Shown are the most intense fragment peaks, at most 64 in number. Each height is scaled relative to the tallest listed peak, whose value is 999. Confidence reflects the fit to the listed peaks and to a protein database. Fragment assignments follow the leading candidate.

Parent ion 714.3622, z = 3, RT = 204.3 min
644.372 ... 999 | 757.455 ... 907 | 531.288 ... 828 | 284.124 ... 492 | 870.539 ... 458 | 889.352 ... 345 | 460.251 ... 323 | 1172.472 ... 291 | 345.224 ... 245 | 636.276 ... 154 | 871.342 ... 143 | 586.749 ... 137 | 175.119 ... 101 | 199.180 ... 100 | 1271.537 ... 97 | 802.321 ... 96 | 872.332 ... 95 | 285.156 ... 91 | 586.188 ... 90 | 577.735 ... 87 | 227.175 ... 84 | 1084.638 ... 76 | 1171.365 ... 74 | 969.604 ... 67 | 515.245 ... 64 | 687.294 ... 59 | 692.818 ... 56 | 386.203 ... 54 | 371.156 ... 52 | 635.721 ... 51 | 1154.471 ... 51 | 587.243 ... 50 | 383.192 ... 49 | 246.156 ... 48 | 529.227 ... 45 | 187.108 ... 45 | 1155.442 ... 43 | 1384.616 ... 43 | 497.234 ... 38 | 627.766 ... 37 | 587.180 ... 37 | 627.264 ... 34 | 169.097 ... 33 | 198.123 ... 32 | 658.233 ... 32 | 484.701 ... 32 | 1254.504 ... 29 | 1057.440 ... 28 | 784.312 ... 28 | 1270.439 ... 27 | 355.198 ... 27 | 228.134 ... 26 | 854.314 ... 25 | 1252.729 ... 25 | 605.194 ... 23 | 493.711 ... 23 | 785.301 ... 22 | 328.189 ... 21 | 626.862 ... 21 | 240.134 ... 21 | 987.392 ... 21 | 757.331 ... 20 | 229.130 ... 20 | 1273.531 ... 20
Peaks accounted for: 175.119 (y1); 246.156 (y2); 345.224 (y3); 460.251 (y4); 531.288 (y5); 644.372 (y6); 757.455 (y7); 870.539 (y8); 969.604 (y9); 1084.638 (y10); 1252.729 (y12); 626.862 (y12(2+)); 285.156 (b2); 386.203 (b3); 515.245 (b4); 687.294 (b6); 802.321 (b7); 889.352 (b8); 1057.440 (b10); 1172.472 (b11); 1271.537 (b12); 1384.616 (b13); 229.130 (y2-NH3); 497.234 (b4-H2O); 784.312 (b7-H2O); 785.301 (b7-NH3); 871.342 (b8-H2O); 872.332 (b8-NH3); 1155.442 (b11-NH3); 1254.504 (b12-NH3); 169.097 (internal-PA); 199.180 (internal-LI-CO); 227.175 (internal-LI); 284.124 (internal-PAD); 371.156 (internal-DSPA); 383.192 (internal-PADV)
First choice: [Carbamidomethyl]-LNTEGDDSPADVLILADVAR
Confidence in the match: 50%
Precursor neutral mass: 2140.065 Da

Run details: Sample conditions: organism: Synechococcus; treatment: cyanophage infection. Protease used: trypsin. These are HCD spectra acquired on Q Exactive.